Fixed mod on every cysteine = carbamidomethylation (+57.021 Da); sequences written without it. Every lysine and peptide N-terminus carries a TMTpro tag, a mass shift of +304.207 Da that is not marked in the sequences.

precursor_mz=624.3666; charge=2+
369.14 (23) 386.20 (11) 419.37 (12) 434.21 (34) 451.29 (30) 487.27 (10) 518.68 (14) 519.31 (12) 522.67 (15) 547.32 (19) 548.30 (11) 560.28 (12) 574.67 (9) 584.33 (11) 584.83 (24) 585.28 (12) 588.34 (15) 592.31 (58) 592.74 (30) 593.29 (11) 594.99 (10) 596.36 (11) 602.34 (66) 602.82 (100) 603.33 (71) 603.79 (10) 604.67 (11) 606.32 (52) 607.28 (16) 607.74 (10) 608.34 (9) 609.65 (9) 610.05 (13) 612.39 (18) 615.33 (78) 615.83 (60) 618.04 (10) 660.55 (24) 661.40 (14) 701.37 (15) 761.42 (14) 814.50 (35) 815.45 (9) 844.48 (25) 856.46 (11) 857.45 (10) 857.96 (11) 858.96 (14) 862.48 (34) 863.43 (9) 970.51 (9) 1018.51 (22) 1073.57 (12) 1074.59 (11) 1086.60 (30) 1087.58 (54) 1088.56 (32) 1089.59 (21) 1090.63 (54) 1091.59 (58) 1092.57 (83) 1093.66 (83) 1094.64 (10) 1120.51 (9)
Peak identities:
  369.14 y(3)-NH3
  386.20 y(3)
  434.21 b(1)
  487.27 y(4)
  519.31 a(2)
  547.32 b(2)
  588.34 y(5)
  615.33 precursor-H2O²⁺
  660.55 b(3)
  701.37 y(6)
  761.42 b(4)
  814.50 y(7)
  815.45 y(7)+i
  844.48 b(5)-H2O
  862.48 b(5)
  863.43 b(5)+i
  1073.57 b(7)
Assignment: EILTTPNR
Match probability: 99%
Modified residues: only the fixed ones
Calculated mass: 1246.7206 Da
Explained intensity: 23%
Neutral mass: 1246.719 Da
Residues whose order the peaks leave open: P6-N7

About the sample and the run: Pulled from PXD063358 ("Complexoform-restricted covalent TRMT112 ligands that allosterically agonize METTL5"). Organism of origin: Homo sapiens. Sample conditions: strain: Ramos; material: cells; extract: streptavidin enrichment of probe-labelled proteins (protein-directed ABPP); method: TMT multiplex, MS3, Orbitrap; multiplexed conditions: DMSO or competitors FWG-1A, FWG-1B, FWG-2A, FWG-2B (50 µM, 3 h) followed by alkyne probes FWG-3A, FWG-3B, FWG-4A, FWG-4B (10 µM, 1 h); fraction: 06. The digest was prepared with trypsin. MS2 fragmentation method: CID. Fragment m/z values are accurate only to about 0.5.